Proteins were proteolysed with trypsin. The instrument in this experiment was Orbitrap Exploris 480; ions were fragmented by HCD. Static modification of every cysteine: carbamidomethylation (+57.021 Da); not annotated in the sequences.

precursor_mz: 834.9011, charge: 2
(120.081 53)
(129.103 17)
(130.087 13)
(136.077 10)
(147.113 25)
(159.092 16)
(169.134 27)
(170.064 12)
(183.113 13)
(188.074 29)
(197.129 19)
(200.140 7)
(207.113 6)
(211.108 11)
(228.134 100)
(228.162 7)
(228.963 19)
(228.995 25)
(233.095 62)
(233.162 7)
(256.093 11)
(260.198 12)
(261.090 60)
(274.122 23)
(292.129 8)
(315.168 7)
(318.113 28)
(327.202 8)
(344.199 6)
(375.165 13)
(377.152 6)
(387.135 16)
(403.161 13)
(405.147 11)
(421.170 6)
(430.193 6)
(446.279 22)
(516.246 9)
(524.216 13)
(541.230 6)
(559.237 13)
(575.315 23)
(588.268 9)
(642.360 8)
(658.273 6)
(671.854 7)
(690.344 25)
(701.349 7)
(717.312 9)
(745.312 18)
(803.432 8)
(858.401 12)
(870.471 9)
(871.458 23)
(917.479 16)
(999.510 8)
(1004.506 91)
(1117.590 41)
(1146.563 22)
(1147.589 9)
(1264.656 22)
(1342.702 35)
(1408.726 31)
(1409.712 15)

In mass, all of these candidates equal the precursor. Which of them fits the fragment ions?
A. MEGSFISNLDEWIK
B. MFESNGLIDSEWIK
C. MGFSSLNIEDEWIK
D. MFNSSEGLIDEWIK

Which one? A, MEGSFISNLDEWIK. Compare the matched b and y ions: 14 for A, 4 for B, 5 for C and 6 for D.

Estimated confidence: 99%
Peak annotations: 228.134: int NL | 1004.506: y(8) | 233.095: a(2) | 261.090: b(2) | 120.081: imm(F) | 1117.590: y(9) | 1408.726: y(12) | 318.113: b(3) | 690.344: y(5) | 147.113: y(1) | 575.315: y(4) | 446.279: y(3) | 1264.656: y(10) | 129.103: y(1)-H2O | 917.479: y(7) | 159.092: imm(W) | 387.135: b(4)-H2O | 130.087: y(1)-NH3 | 260.198: y(2) | 405.147: b(4) | 292.129: int GSF | 803.432: y(6) | 200.140: int NL-CO | 315.168: int ISN | 430.193: int SNLD | 377.152: a(4) | 421.170: int EGSF